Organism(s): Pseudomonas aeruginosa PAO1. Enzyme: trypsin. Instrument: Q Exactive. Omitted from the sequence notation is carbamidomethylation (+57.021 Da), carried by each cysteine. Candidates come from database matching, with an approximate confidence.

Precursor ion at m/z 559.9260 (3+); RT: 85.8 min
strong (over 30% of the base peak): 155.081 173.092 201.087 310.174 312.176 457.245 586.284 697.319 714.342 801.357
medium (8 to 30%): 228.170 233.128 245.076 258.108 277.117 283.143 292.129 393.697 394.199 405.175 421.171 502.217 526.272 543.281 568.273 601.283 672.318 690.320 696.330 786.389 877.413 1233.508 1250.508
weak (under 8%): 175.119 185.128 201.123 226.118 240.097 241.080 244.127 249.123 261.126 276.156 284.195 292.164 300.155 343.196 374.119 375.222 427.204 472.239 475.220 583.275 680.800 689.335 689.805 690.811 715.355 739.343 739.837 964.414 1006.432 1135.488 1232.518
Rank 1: AEVKDEEYQEFYK (prob. 99%)
Elemental formula: C76H108N16O27
Theoretical neutral mass: 1676.7570 Da
Precursor error: -0.5 ppm
Share of listed intensity explained: 67%
Cleavages seen: 10 of 12
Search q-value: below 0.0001
Precursor neutral mass: 1676.756 Da
Interpreted peaks: 173.09 = a2, 201.09 = b2, 228.17 = internal-VK, 240.10 = internal-QE-H2O, 244.13 = internal-KD, 245.08 = internal-DE, 249.12 = internal-EF-CO, 258.11 = internal-QE, 277.12 = internal-EF, 292.13 = internal-YQ, 292.16 = y2-H2O, 300.16 = b3, 310.17 = y2, 343.20 = internal-VKD, 374.12 = internal-DEE, 405.18 = internal-QEF, 421.17 = internal-EYQ, 457.25 = y3, 472.24 = internal-EVKD, 543.28 = b5, 568.27 = y4-H2O, 586.28 = y4, 672.32 = b6, 680.80 = y10-H2O^2, 689.81 = y10^2, 696.33 = y5-H2O, 697.32 = y5-NH3, 714.34 = y5, 739.34 = y11^2, 801.36 = b7, 877.41 = y6, 964.41 = b8, 1006.43 = y7, 1135.49 = y8, 1232.52 = y9-H2O, 1233.51 = y9-NH3, 1250.51 = y9